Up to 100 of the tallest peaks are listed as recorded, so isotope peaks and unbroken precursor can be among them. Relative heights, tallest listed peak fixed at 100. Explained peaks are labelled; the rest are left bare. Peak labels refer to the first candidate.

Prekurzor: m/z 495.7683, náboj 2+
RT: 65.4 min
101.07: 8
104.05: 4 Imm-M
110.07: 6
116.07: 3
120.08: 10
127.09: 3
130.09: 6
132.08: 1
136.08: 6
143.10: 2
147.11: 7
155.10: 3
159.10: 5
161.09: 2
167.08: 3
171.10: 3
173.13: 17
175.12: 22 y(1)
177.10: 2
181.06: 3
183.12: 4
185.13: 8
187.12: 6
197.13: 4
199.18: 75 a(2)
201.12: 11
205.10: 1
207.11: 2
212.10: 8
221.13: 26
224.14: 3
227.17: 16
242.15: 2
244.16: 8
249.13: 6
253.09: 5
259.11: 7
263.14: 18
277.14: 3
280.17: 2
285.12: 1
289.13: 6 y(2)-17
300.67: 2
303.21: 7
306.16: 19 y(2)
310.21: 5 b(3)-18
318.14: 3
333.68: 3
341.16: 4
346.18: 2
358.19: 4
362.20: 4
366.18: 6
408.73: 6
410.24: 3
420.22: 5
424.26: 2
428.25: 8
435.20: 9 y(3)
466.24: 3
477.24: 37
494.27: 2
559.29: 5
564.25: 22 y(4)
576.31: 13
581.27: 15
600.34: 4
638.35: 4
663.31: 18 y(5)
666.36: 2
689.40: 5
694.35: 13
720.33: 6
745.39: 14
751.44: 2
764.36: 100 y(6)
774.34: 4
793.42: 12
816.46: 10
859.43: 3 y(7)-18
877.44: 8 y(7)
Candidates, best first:
1. LITVEEMR, probability 99%
PTMs: none
Molecular formula: C42H75N11O14S
Precursor error: +0.5 ppm
Explained intensity: 40%
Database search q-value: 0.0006
Precursor neutral mass: 989.522 Da
Residues the ladder does not order: none

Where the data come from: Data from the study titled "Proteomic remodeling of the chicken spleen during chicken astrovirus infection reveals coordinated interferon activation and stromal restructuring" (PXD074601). In terms of species, the sample is from Gallus gallus. The sample: strain: specific-pathogen-free White Leghorn; material: spleen; time: 4 days post-infection. For digestion, trypsin was used. Instrument | Q Exactive.